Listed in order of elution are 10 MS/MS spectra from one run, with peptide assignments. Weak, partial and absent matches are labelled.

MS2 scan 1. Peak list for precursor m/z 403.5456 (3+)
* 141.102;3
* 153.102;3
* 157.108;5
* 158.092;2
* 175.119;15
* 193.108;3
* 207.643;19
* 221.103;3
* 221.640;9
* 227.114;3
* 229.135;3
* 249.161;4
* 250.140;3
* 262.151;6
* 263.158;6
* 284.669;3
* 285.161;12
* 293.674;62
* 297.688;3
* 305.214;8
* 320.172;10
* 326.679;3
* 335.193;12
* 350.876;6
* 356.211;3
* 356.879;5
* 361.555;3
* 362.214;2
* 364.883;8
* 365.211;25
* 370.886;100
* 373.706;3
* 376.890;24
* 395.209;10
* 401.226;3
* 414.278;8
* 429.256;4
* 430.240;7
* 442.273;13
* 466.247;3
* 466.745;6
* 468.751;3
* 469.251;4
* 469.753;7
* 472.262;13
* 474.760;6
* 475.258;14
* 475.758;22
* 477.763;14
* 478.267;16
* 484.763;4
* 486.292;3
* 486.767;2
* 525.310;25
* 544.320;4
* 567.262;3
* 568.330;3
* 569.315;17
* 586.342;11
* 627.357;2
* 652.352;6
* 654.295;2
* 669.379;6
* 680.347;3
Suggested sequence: [+304.2071]-HT[+79.9663]PARSR - very strong, 98%
Calculated mass: 1207.6148 Da
Explained intensity: 55%
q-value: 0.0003
Neutral mass: 1207.615 Da
Peak annotations:
157.11 y1-H2O
158.09 y1-NH3
175.12 y1
221.64 b1^2+
262.15 y2
263.16 b2-H3PO4^2+
284.67 y5-H2O^2+
285.16 y5-NH3^2+
293.67 y5^2+
305.21 cleaved tag
335.19 y6-H3PO4^2+
370.89 precursor-H3PO4^3+
401.23 y3-NH3
414.28 a1
442.27 b1
472.26 y4-NH3
525.31 b2-H3PO4
568.33 y5-H2O
569.32 y5-NH3
586.34 y5
669.38 y6-H3PO4

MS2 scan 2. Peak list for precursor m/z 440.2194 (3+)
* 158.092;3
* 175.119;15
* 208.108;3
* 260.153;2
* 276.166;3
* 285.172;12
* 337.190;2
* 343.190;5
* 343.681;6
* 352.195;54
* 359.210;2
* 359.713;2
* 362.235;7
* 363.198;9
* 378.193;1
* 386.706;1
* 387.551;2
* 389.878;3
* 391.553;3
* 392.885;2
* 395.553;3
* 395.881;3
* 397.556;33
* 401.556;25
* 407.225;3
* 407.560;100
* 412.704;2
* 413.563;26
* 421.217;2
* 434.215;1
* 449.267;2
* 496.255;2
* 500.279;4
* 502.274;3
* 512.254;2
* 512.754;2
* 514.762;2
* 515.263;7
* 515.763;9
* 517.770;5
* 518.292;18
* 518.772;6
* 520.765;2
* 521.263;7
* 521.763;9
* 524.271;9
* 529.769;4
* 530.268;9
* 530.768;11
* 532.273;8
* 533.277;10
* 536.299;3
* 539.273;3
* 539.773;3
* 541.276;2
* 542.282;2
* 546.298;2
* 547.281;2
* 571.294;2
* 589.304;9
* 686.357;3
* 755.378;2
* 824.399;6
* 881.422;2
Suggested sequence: [+304.2071]-GSS[+79.9663]PSRSTR - very strong, 98%
Calculated mass: 1317.6363 Da
Explained intensity: 48%
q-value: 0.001
Neutral mass: 1317.636 Da
Peak annotations:
158.09 y1-NH3
175.12 y1
260.15 y4^2+
276.17 y2
343.19 y6-H2O^2+
343.68 y6-NH3^2+
352.20 y6^2+
362.24 b1
363.20 y3
386.71 y7-H3PO4^2+
407.56 precursor-H3PO4^3+
434.22 precursor-H2O^3+
449.27 b2
502.27 y4-NH3
518.29 b3-H3PO4
589.30 y5-NH3
686.36 y6-NH3

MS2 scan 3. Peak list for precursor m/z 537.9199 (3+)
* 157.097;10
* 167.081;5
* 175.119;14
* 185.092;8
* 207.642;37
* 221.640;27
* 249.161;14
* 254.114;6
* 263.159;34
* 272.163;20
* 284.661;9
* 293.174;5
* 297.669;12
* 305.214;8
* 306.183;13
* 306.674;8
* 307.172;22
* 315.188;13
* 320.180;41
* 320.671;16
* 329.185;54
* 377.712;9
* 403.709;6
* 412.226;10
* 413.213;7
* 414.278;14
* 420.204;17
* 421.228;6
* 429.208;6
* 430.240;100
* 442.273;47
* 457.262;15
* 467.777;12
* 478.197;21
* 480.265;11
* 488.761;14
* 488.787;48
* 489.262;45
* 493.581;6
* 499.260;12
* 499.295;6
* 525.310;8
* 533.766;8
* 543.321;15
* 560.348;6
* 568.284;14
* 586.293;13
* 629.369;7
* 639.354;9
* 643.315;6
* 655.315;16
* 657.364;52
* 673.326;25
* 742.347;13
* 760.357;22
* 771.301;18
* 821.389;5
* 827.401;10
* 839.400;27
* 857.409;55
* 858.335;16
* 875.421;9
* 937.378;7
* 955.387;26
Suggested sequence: [+304.2071]-HTNPSSSS[+79.9663]PGTR - very strong, 98%
Calculated mass: 1610.7375 Da
Explained intensity: 63%
Neutral mass: 1610.738 Da
Peak annotations:
157.10 internal-PS-CO
167.08 internal-PS-H2O
175.12 y1
185.09 internal-PS
221.64 b1^2+
263.16 b2-H2O^2+
272.16 b2^2+
305.21 cleaved tag
320.18 b3-H2O^2+
320.67 b3-NH3^2+
329.19 b3^2+
377.71 b4^2+
412.23 y4-H2O
413.21 y4-NH3
414.28 a1
421.23 b5^2+
429.21 y9-H3PO4^2+
430.24 y4
442.27 b1
478.20 y9^2+
499.26 y5-H3PO4
525.31 b2-H2O
543.32 b2
586.29 y6-H3PO4
629.37 a3
639.35 b3-H2O
657.36 b3
673.33 y7-H3PO4
760.36 y8-H3PO4
771.30 y7
857.41 y9-H3PO4
858.34 y8
937.38 y9-H2O
955.39 y9

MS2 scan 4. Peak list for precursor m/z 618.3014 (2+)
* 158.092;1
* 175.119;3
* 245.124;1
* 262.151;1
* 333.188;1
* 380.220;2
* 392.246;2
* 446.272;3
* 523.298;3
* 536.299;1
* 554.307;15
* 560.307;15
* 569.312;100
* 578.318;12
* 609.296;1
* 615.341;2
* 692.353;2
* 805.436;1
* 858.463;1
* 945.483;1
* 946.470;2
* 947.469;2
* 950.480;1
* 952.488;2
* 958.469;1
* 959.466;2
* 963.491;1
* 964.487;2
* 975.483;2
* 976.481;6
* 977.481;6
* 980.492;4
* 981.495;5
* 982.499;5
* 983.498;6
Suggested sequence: [+304.2071]-SSGSS[+79.9663]LASR - weak, 50%; or [+304.2071]-SSGS[+79.9663]SLASR - weak, 45%
Same sequence; the site is what is uncertain.
Neutral mass: 1234.588 Da
Peak annotations (first sequence):
158.09 y1-NH3
175.12 y1
245.12 y2-NH3
262.15 y2
333.19 y3
392.25 b1
446.27 y4
536.30 b3
569.31 precursor-H3PO4^2+
609.30 precursor-H2O^2+
692.35 b5-H3PO4
805.44 b6-H3PO4

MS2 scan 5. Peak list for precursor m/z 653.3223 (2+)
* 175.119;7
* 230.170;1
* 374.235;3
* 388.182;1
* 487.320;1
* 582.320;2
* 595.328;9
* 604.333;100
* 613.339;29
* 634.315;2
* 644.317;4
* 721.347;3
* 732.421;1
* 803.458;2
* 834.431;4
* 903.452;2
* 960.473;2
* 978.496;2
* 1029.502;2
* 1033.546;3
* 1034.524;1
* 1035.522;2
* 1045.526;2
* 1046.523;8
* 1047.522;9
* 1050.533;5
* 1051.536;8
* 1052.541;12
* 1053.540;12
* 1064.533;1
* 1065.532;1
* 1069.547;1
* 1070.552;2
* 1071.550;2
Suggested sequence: [+304.2071]-S[+79.9663]LSGTATER - very strong, 99%
Calculated mass: 1304.6298 Da
Explained intensity: 52%
Neutral mass: 1304.630 Da
Peak annotations:
175.12 y1
388.18 y3-NH3
487.32 b2-H3PO4
604.33 precursor-H3PO4^2+
634.32 y6
644.32 precursor-H2O^2+
721.35 y7
732.42 b5-H3PO4
803.46 b6-H3PO4
834.43 y8
1033.55 b8-H3PO4

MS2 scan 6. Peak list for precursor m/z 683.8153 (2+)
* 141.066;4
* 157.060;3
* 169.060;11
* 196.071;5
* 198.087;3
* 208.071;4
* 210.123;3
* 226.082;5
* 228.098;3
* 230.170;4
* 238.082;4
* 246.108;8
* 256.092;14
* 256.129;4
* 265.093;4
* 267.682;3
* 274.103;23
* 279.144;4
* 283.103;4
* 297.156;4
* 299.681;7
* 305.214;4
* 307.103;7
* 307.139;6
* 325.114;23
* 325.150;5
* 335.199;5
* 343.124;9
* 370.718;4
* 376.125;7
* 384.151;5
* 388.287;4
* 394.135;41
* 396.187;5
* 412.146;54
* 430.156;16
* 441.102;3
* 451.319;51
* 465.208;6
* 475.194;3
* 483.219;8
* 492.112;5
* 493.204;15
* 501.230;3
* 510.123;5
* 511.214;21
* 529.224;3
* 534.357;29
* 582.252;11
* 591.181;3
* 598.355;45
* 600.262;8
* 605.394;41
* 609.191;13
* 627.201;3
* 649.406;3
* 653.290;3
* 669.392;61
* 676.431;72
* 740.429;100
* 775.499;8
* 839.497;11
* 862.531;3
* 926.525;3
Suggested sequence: [+42.0106]-SGSS[+79.9663]SVAAM[+15.9949]K[+304.2071] - strong, 90%; or [+42.0106]-SGS[+79.9663]SSVAAM[+15.9949]K[+304.2071] - very weak, 5%
Same sequence; the site is what is uncertain.
Calculated mass: 1365.6172 Da
Explained intensity: 64%
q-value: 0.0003
Neutral mass: 1365.616 Da
Peak annotations (first sequence):
169.06 b2-H2O
246.11 a3
256.09 b3-H2O
274.10 b3
305.21 cleaved tag
343.12 b4-H3PO4
430.16 b5-H3PO4
441.10 b4
451.32 y1
510.12 b5-H2O
529.22 b6-H3PO4
534.36 y2-CH4SO
598.36 y2
600.26 b7-H3PO4
605.39 y3-CH4SO
609.19 b6-H2O
627.20 b6
669.39 y3
676.43 y4-CH4SO
740.43 y4
775.50 y5-CH4SO
839.50 y5
862.53 y6-CH4SO
926.53 y6

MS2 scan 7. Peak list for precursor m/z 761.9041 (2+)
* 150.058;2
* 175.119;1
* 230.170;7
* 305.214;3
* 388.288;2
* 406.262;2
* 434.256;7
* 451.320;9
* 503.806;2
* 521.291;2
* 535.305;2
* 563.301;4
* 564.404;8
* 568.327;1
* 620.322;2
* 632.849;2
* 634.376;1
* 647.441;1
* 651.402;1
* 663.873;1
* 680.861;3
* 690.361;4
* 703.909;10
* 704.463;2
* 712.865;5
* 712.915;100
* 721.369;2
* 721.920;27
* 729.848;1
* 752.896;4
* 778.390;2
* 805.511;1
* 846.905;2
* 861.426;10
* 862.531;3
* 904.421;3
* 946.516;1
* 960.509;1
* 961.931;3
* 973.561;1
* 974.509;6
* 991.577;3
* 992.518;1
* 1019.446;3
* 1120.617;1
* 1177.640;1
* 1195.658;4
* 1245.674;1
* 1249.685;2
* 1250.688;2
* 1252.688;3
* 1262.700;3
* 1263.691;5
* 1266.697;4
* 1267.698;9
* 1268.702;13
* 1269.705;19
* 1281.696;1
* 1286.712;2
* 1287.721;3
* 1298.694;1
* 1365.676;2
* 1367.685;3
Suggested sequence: [+304.2071]-EEGTGT[+79.9663]LK[+304.2071] - very strong, 99%
Calculated mass: 1521.7937 Da
Explained intensity: 51%
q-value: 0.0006
Neutral mass: 1521.794 Da
Peak annotations:
305.21 cleaved tag
406.26 a1
434.26 b1
451.32 y1
535.31 a2
563.30 b2
564.40 y2
620.32 b3
647.44 y3-H3PO4
704.46 y4-H3PO4
712.92 precursor-H3PO4^2+
721.37 b4
752.90 precursor-H2O^2+
778.39 b5
805.51 y5-H3PO4
861.43 b6-H3PO4
862.53 y6-H3PO4
960.51 y6
974.51 b7-H3PO4
991.58 y7-H3PO4

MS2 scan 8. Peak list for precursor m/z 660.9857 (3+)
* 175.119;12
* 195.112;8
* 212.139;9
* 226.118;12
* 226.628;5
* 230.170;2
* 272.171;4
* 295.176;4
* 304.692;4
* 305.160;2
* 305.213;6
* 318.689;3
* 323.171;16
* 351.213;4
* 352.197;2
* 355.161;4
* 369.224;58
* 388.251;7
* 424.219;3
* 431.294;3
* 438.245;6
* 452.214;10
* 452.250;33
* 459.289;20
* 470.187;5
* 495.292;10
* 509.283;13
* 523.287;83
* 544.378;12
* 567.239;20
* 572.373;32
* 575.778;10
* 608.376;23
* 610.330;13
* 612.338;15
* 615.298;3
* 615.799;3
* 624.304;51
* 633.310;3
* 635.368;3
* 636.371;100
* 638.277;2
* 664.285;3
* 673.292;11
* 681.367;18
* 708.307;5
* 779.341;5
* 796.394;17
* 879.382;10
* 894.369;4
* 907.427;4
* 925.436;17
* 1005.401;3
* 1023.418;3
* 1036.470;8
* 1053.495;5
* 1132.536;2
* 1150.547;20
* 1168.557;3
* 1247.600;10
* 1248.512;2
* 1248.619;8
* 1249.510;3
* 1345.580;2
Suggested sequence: [+304.2071]-M[+15.9949]ALPPQEDATAS[+79.9663]PPR - very strong, 99%
Calculated mass: 1979.9348 Da
Explained intensity: 85%
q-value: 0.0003
Neutral mass: 1979.935 Da
Peak annotations:
175.12 y1
195.11 internal-PP
226.12 internal-PQ
272.17 y2
305.21 cleaved tag
323.17 internal-PPQ
351.21 y3-H2O
352.20 y3-NH3
355.16 internal-PQE
369.22 y3
438.25 y4-H3PO4
452.21 internal-PPQE
452.25 b1
459.29 b2-CH4SO
470.19 internal-PQED
495.29 a2
509.28 y5-H3PO4
523.29 b2
567.24 y10-H2O^2+
572.37 b3-CH4SO
575.78 y11-H3PO4^2+
608.38 a3
610.33 y6-H3PO4
624.30 y12-H3PO4^2+
636.37 b3
638.28 internal-PPQEDA
664.29 y12-H2O^2+
673.29 y12^2+
681.37 y7-H3PO4
708.31 y6
779.34 y7
796.39 y8-H3PO4
894.37 y8
925.44 y9-H3PO4
1005.40 y9-H2O
1023.42 y9
1053.50 y10-H3PO4
1150.55 y11-H3PO4
1247.60 y12-H3PO4
1345.58 y12

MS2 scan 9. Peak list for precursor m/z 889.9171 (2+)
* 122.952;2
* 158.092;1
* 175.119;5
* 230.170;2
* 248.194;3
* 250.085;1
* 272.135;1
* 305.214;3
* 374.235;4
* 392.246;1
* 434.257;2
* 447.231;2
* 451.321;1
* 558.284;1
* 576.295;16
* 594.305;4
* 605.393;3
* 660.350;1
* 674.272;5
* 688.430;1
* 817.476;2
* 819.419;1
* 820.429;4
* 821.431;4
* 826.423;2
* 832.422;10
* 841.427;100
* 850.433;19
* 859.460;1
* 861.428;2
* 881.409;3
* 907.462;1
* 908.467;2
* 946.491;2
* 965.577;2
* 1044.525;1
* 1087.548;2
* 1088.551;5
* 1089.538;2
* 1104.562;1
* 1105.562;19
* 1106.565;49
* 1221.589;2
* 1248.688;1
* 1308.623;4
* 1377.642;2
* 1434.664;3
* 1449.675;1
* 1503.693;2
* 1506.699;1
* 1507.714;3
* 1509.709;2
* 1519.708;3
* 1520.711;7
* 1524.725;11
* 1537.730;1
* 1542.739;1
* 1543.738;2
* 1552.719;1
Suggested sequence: [+304.2071]-SS[+79.9663]DPTSPYISANR - strong, 85%; or [+304.2071]-S[+79.9663]SDPTSPYISANR - very weak, 10%
Same sequence; the site is what is uncertain.
Calculated mass: 1777.8208 Da
Explained intensity: 20%
Neutral mass: 1777.820 Da
Peak annotations (first sequence):
158.09 y1-NH3
175.12 y1
272.14 y2-NH3
305.21 cleaved tag
392.25 b1
447.23 y4
576.30 b3-H3PO4
674.27 b3
820.43 y7
821.43 y7 isotope
861.43 b6-H3PO4
881.41 precursor-NH3^2+
907.46 y8
1087.55 y10-H2O
1105.56 y10

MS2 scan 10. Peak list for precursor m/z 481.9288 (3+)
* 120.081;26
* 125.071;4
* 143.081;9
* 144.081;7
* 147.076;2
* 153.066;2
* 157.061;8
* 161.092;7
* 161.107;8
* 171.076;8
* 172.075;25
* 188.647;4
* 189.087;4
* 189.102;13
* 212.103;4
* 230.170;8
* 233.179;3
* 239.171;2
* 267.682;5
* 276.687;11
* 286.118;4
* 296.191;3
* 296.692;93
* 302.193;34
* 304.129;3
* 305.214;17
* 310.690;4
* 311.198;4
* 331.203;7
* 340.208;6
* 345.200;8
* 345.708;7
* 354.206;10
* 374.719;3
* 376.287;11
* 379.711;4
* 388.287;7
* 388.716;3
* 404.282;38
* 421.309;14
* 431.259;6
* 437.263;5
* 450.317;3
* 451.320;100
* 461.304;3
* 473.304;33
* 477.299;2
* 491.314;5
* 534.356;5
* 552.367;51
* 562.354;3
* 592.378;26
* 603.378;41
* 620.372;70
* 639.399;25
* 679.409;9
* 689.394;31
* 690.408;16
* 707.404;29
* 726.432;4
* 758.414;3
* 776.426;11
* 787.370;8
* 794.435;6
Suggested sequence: [+304.2071]-VS[+79.9663]FSSTK[+304.2071] - very strong, 99%
Calculated mass: 1442.7667 Da
Explained intensity: 50%
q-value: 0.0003
Neutral mass: 1442.765 Da
Peak annotations:
120.08 imm. F
161.09 internal-ST-CO
171.08 internal-ST-H2O
189.09 internal-ST
267.68 y2-H2O^2+
276.69 y2^2+
305.21 cleaved tag
311.20 y3-H2O^2+
376.29 a1
404.28 b1
451.32 y1
473.30 b2-H3PO4
534.36 y2-H2O
552.37 y2
620.37 b3-H3PO4
639.40 y3
707.40 b4-H3PO4
726.43 y4
787.37 b4-H2O
794.44 b5-H3PO4

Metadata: Sample: Homo sapiens. SDS lysis, reduction/alkylation, methanol/chloroform precipitation, Lys-C/trypsin digestion, Fe-NTA phosphopeptide enrichment, TMTpro 18plex labelling, high-pH reversed-phase fractionation into 24 fractions, LC-MS/MS on Orbitrap Ascend. Sample conditions: run type: fraction series; extract: Fe-NTA phosphopeptide enrichment; fraction: 9. The protein sample was treated with trypsin for digestion. Instrument and fragmentation method: Orbitrap Ascend, HCD.